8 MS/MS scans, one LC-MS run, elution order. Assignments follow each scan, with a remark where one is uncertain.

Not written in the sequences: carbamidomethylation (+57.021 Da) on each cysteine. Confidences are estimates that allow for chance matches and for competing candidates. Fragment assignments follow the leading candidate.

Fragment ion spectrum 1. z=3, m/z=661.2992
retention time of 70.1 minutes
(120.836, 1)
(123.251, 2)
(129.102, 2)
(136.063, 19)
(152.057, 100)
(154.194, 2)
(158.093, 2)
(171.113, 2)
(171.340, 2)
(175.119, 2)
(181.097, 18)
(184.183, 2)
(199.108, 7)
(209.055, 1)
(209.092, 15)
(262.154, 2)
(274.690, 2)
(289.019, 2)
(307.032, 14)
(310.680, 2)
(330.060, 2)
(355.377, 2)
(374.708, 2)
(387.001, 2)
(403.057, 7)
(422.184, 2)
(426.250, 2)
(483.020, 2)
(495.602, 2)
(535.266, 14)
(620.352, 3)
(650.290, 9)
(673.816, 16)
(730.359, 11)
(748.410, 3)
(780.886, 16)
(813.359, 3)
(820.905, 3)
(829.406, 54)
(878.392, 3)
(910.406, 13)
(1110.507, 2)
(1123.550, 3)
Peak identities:
175.119 → y1+
262.154 → y2+
422.184 → y3+
535.266 → y4+
650.290 → y5+
813.359 → y6+
910.406 → y7+
878.392 → y14++
158.093 → y1-NH3+
673.816 → y11-H3PO4++
730.359 → y12-H3PO4++
780.886 → y13-H3PO4++
829.406 → y14-H3PO4++
209.092 → b2-H2O+
199.108 → a2+
First choice: EPPTIRPNS[+79.9663]PYDLCSR, 0.99
PTMs: phosphorylation on S9; Calculated monoisotopic mass: 1980.8765 Da; Precursor mass error: -0.4 ppm; Protein: Ubiquitin carboxyl-terminal hydrolase 28 (USP28, Q96RU2)

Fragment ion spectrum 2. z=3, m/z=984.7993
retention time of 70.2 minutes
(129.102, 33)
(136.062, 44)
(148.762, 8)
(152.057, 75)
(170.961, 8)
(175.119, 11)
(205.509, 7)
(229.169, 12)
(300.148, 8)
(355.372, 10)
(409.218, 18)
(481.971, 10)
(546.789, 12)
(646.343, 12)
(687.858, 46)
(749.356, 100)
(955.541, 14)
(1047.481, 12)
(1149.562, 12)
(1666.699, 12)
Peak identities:
175.119 → y1+
409.218 → y3+
749.356 → y6+
546.789 → b10++
646.343 → b12++
1047.481 → y10-H3PO4+
687.858 → b13-H2O++
First choice: KNQTALDALHAQTVSQTAASS[+79.9663]PQDAYR, 0.50; alternatively KNQTALDALHAQTVSQTAAS[+79.9663]SPQDAYR, 0.10; alternatively something else, 0.40
These differ only in where the modification sits.

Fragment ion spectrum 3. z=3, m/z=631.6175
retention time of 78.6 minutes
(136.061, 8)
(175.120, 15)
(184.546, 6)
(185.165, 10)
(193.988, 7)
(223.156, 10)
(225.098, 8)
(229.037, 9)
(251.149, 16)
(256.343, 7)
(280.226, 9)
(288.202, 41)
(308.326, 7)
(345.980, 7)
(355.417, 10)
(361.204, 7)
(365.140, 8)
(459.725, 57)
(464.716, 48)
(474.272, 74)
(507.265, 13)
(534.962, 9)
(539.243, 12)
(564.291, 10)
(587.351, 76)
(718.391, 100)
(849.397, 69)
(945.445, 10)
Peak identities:
175.120 → y1+
288.202 → y2+
474.272 → y4+
587.351 → y5+
718.391 → y6+
251.149 → b2+
507.265 → b4+
564.291 → b5+
361.204 → b3-H2O+
849.397 → b8-H3PO4+
539.243 → b10-H3PO4++
223.156 → a2+
First choice: HLQQGSES[+79.9663]PMMIGELR, 0.80; alternatively HLQQGS[+79.9663]ESPMMIGELR, 0.20
These differ only in where the modification sits.
Protein: Ubiquitin carboxyl-terminal hydrolase 24 (USP24, Q9UPU5)

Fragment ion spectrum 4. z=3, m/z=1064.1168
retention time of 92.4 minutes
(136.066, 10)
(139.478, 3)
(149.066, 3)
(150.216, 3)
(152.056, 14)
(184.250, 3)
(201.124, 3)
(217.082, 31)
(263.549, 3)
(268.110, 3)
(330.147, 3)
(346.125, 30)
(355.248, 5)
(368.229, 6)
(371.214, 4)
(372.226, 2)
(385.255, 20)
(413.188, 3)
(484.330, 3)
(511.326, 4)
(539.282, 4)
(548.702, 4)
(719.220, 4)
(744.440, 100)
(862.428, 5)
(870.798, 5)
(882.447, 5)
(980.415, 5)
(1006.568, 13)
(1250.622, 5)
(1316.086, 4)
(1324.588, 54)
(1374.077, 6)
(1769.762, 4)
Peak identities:
385.255 → y3+
484.330 → y4+
744.440 → y6+
1006.568 → y8+
1250.622 → y10+
217.082 → b2+
346.125 → b3+
368.229 → y3-NH3+
1324.588 → y24-H3PO4++
First choice: TDEVPAGGSRS[+79.9663]EAEDEDDEDYVPYVPLR, 0.45; alternatively TDEVPAGGS[+79.9663]RSEAEDEDDEDYVPYVPLR, 0.45
These differ only in where the modification sits.
Protein: Probable ATP-dependent RNA helicase DDX41 (DDX41, Q9UJV9)

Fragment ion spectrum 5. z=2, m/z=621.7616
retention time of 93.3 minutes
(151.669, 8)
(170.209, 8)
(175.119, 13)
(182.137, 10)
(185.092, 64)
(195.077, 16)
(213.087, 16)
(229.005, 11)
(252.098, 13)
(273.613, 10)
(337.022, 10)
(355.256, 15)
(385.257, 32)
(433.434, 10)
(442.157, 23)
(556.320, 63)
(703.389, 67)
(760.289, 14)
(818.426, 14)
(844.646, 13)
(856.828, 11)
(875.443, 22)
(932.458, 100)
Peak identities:
175.119 → y1+
385.257 → y3+
556.320 → y5+
703.389 → y6+
818.426 → y7+
875.443 → y8+
932.458 → y9+
213.087 → b2-H3PO4+
442.157 → b5-H3PO4+
760.289 → b8-H3PO4+
First choice: [+42.0106]-S[+79.9663]TGGDFGNPLR, 0.90; alternatively [+42.0106]-ST[+79.9663]GGDFGNPLR, 0.10
These differ only in where the modification sits.
PTMs: acetylation on the N-terminus and phosphorylation on S1; Calculated monoisotopic mass: 1241.5078 Da; Precursor mass error: +0.7 ppm; Protein: Ras-related protein Rab-6A (RAB6A, P20340)

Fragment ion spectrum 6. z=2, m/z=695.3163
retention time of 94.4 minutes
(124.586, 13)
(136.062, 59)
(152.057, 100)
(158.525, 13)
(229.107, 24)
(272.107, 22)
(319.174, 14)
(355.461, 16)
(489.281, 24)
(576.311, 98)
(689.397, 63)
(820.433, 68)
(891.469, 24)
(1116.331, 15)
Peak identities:
319.174 → y3+
489.281 → y5+
576.311 → y6+
689.397 → y7+
820.433 → y8+
891.469 → y9+
First choice: LSS[+79.9663]MAMISGLSGR, 0.55; alternatively LS[+79.9663]SMAMISGLSGR, 0.45
These differ only in where the modification sits.
Protein: Myosin light chain kinase, smooth muscle (MYLK, Q15746)

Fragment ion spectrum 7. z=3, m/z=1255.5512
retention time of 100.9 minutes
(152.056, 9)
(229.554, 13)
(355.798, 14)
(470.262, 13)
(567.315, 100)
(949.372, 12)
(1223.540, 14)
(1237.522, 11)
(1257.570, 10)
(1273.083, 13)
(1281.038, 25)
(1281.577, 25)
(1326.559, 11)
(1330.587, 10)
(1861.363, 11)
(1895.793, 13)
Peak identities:
470.262 → y4+
567.315 → y5+
1281.038 → y22++
1330.587 → y23++
1281.577 → y23-H3PO4++
First choice: GLLEDEADYVVPVEDNDENYIHPTESSS[+79.9663]PPPEK, 0.30; alternatively GLLEDEADYVVPVEDNDENYIHPTES[+79.9663]SSPPPEK, 0.15; alternatively GLLEDEADYVVPVEDNDENYIHPTESS[+79.9663]SPPPEK, 0.05; alternatively GLLEDEADYVVPVEDNDENYIHPT[+79.9663]ESSSPPPEK, 0.05; alternatively something else, 0.45
These differ only in where the modification sits.

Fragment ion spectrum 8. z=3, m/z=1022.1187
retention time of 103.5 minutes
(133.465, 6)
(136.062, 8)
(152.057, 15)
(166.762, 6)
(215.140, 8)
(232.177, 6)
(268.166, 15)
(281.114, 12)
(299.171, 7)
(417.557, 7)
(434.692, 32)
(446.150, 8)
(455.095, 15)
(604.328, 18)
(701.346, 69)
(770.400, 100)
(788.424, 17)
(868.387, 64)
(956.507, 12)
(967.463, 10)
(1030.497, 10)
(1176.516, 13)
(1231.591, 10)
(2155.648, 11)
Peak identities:
604.328 → y6+
868.387 → y8+
434.692 → y8++
967.463 → y9+
215.140 → b2+
1030.497 → b10+
770.400 → y8-H3PO4+
956.507 → y10-H3PO4+
268.166 → b3-H2O+
299.171 → internal ALN
First choice: LTALNDSSLDLSMDSDNSMSVPS[+79.9663]PTSATK, 0.60; alternatively something else, 0.40

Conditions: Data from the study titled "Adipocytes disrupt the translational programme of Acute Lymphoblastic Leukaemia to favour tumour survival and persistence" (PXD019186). The sample comes from Homo sapiens. Digestion enzyme: trypsin. Spectrometer: Q Exactive.